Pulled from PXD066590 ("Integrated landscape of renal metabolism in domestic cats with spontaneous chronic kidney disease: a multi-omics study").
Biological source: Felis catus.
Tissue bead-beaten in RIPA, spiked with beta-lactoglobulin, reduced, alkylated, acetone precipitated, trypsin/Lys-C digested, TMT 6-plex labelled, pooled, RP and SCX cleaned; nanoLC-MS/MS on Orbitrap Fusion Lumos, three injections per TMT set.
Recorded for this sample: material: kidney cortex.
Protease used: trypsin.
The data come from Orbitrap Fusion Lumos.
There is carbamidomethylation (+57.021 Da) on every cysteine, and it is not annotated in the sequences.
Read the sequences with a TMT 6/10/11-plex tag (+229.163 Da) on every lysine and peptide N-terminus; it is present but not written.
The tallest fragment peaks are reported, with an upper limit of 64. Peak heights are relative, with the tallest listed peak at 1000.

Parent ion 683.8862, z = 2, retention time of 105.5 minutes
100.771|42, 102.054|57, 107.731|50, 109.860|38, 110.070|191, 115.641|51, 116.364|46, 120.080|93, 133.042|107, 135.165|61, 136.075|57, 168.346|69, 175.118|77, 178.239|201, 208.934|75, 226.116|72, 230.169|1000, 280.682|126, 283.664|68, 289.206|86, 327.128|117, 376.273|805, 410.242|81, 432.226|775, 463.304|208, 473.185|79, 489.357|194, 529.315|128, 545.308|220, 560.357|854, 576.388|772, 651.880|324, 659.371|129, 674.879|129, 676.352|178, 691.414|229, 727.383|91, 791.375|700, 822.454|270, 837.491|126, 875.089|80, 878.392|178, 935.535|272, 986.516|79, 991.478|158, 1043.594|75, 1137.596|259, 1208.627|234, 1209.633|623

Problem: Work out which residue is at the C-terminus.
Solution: It is lysine (K).

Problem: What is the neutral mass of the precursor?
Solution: Take the m/z, subtract 1.00728, multiply what remains by 2, and you get 1365.758 Da.

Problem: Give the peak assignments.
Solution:
intact tag	230.17
a1	289.21
y1	376.27
b2	432.23
y2	489.36
b3	545.31
y3	576.39
prec-H2O 2+	674.88
b4	676.35
y4	691.41
b5	791.38
y5	822.45
y6	935.54

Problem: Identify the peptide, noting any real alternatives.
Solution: SDIMDSLK
Estimated confidence: very high

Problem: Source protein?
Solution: glucuronosyltransferase (UGT3A2, A0ABI7Y1P7), residues 126 to 133.

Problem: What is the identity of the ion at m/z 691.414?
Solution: Assignment for m/z 691.414: y4, i.e. the last 4 residues (DSLK), charge 1+.